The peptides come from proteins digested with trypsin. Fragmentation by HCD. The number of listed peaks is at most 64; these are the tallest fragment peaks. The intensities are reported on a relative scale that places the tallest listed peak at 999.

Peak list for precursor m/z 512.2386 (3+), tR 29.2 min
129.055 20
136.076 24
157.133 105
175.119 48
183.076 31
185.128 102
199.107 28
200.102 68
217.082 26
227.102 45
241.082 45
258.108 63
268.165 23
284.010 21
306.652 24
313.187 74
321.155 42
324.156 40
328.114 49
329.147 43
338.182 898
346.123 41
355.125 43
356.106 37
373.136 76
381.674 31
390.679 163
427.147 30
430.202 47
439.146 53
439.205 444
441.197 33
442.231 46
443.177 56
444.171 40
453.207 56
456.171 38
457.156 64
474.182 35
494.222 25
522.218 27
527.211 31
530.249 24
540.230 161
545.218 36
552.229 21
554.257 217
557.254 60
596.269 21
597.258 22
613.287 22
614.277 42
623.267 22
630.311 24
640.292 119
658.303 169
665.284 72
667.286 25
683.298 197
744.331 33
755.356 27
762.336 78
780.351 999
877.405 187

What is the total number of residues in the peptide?
13 residues in total.

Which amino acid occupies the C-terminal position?
Arginine, symbol R.

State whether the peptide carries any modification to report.
No modifications to list.

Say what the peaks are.
m/z 175.12: y1 +R
m/z 338.18: y2 +Y
m/z 453.21: y3 +D
m/z 554.26: y4 +T
m/z 683.30: y5 +E
m/z 780.35: y6 +P
m/z 390.68: y6²⁺
m/z 877.41: y7 +P
m/z 439.21: y7²⁺
m/z 185.13: b2 +LA
m/z 313.19: b3 +Q
m/z 442.23: b4 +E
m/z 557.25: b5 +D
m/z 658.30: b6 +T
m/z 755.36: b7 +P
m/z 321.16: y2-NH3
m/z 665.28: y5-H2O
m/z 762.34: y6-H2O
m/z 381.67: y6-H2O²⁺
m/z 430.20: y7-H2O²⁺
m/z 667.29: y11-NH3²⁺
m/z 540.23: b5-NH3
m/z 640.29: b6-H2O
m/z 157.13: a2
m/z 630.31: a6
m/z 199.11: int TP
m/z 200.10: int AQ
m/z 217.08: int DT
m/z 227.10: int PE
m/z 258.11: int QE
m/z 324.16: int PPE
m/z 328.11: int EDT-H2O
m/z 329.15: int AQE
m/z 346.12: int EDT
m/z 355.13: int QED-H2O
m/z 373.14: int QED
m/z 443.18: int EDTP
m/z 444.17: int AQED
m/z 474.18: int QEDT
m/z 136.08: imm. Y

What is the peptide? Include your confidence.
LAQEDTPPETDYR, 99%

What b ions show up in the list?
b2, b3, b4, b5, b6 and b7.

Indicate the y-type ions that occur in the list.
y1, y2, y3, y4, y5, y6 and y7.

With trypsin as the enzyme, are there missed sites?
Missed cleavages: none.

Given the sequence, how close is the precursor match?
theoretical_mz=512.2388; error=-0.5 ppm.